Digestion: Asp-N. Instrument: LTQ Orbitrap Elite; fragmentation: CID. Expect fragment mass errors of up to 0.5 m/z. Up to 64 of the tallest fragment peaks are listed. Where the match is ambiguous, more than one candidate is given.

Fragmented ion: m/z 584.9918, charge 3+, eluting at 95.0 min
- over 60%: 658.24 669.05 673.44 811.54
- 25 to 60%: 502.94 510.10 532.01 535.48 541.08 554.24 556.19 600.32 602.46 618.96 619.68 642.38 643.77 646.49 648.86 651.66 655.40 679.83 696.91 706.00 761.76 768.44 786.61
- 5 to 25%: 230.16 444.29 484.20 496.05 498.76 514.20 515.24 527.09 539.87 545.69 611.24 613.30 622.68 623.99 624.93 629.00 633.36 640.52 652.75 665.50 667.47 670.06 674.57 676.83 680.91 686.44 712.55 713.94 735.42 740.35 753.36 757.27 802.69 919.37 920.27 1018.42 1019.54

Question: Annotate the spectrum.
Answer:
673.44 → y6
786.61 → y7 +L
498.76 → y9²⁺ +PL
655.40 → y12²⁺ +ANQ
706.00 → y13²⁺ +T
230.16 → b2 +DN
444.29 → b4 +LT
757.27 → b7 +ANQ
484.20 → b9²⁺ +PL
541.08 → b10²⁺ +L
811.54 → b15²⁺
740.35 → b7-NH3
515.24 → y4 or b5
619.68 → b12²⁺ or y11²⁺
674.57 → y6 iso1

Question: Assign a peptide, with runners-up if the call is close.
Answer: DNLTANQPLLTGQRVL
Confidence: 0.99

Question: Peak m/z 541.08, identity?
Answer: The identity of the m/z 541.08 peak is b10²⁺: the first 10 residues (DNLTANQPLL), charge 2+.

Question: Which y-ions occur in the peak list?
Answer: y6, y7, y9, y12 and y13.

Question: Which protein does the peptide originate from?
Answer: V-type proton ATPase catalytic subunit A (vma1, P31406), residues 227 to 242.